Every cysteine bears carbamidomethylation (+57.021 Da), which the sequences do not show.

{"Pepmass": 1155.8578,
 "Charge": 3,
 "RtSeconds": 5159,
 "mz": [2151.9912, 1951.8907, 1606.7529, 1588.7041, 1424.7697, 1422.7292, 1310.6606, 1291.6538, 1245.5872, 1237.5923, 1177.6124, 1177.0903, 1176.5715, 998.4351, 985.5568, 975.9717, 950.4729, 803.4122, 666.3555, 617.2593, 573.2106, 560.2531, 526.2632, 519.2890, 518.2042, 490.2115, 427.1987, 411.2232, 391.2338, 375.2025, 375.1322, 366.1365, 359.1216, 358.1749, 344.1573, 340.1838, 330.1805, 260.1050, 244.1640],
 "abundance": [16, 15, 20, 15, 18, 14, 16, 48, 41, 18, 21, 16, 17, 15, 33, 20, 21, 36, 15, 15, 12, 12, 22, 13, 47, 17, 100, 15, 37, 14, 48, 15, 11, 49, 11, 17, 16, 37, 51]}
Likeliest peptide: (pyro)-QFVCVDENPEIAEGSSNANEDGGLFHFQFPK
Confidence: probable
Close rivals: none
Modified residues: cyclisation to pyroglutamate on the N-terminus
Molecular formula: C153H217N39O52S
Calculated mass: 3464.5255 Da
Explained intensity: 48%
Cleavages seen: 12 of 30
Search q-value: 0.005
Order taken from the database: Q1-V3, V5-I11, A12-E13, G14-N17, A18-D21, G22-L24, P30-K31
Interpreted peaks:
244.1640,y2
391.2338,y3
519.2890,y4
666.3555,y5
803.4122,y6
950.4729,y7
1177.6124,y10
1606.7529,y14
1951.8907,y18
2151.9912,y20
358.1749,b3
518.2042,b4
330.1805,a3
490.2115,a4
340.1838,internal PEI
375.1322,internal CVD
375.2025,internal GGLF
411.2232,internal PEIA

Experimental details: Organism: Dreissena polymorpha. The peptides result from digestion with trypsin. Measured on Q Exactive HF.